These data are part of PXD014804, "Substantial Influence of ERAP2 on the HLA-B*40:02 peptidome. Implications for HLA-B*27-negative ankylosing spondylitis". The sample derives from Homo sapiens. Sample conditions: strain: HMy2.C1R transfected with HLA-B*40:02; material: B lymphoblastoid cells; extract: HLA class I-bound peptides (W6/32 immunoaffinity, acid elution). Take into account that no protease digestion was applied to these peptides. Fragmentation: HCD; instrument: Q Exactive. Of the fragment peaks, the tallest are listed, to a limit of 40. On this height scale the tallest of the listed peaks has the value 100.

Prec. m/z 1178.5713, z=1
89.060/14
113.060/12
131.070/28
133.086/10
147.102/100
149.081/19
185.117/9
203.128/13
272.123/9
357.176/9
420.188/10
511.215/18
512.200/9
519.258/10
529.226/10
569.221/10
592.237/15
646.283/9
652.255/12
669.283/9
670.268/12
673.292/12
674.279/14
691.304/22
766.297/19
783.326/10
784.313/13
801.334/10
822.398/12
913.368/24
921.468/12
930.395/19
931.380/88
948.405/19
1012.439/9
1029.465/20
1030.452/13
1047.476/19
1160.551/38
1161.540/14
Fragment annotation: 931.380 [b9-NH3], 1160.551 [parent-H2O], 1029.465 [b10-H2O], 948.405 [b9], 1047.476 [b10], 930.395 [b9-H2O], 511.215 [b5-H2O], 1161.540 [parent-NH3], 1030.452 [b10-NH3], 784.313 [b8-NH3], 670.268 [b7-NH3], 822.398 [y8], 921.468 [y9], 783.326 [b8-H2O], 569.221 [b6-NH3], 801.334 [b8], 420.188 [internal GTNF], 529.226 [b5], 512.200 [b5-NH3], 669.283 [b7-H2O], 272.123 [internal VGD], 357.176 [b3]
Peptide: QEVGDGTNFVL (near certain, 99%)
Calculated monoisotopic mass: 1177.5615 Da
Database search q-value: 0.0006
Protein: T-complex protein 1 subunit theta (CCT8, P50990)
Residues the ladder does not order: Q1-E2, G4-D5, G6-N8